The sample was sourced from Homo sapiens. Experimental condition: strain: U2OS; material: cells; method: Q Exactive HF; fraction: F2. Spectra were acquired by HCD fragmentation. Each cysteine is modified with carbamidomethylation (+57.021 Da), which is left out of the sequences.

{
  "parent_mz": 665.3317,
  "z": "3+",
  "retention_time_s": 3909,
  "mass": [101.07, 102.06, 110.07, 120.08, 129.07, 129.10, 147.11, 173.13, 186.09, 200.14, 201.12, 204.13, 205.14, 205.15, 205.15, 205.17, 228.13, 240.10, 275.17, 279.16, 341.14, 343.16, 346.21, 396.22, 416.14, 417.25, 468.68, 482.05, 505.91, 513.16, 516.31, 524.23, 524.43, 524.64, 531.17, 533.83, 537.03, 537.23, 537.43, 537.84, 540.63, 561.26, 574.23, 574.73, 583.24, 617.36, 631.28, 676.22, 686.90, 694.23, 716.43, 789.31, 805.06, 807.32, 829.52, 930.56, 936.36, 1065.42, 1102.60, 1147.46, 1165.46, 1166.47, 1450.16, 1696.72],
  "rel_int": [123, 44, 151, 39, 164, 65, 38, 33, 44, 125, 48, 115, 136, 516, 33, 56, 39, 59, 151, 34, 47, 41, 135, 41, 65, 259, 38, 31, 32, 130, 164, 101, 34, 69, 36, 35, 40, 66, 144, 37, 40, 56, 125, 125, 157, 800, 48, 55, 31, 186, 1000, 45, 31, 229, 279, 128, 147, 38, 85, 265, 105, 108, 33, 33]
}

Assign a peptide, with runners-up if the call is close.
AGGDDDYIEQTLVTVAAAGK (confidence 0.99)

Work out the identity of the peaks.
147.11 [y1], 204.13 [y2], 275.17 [y3], 346.21 [y4], 417.25 [y5], 516.31 [y6], 617.36 [y7], 716.43 [y8], 829.52 [y9], 930.56 [y10], 129.07 [b2], 186.09 [b3], 416.14 [b5], 531.17 [b6], 694.23 [b7], 807.32 [b8], 936.36 [b9], 1165.46 [b11], 129.10 [y1-H2O], 513.16 [b6-H2O], 676.22 [b7-H2O], 789.31 [b8-H2O], 1147.46 [b11-H2O], 101.07 [a2], 173.13 [internal VT-CO], 201.12 [internal VT], 102.06 [Imm-E], 1166.47 [b11 iso1]

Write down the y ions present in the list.
y1, y2, y3, y4, y5, y6, y7, y8, y9 and y10.

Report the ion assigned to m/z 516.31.
Identity of m/z 516.31: y6 - the last 6 residues (VAAAGK), charge 1+.

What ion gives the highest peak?
m/z 716.43 is labelled y8, which refers to the last 8 residues (VTVAAAGK), charge 1+.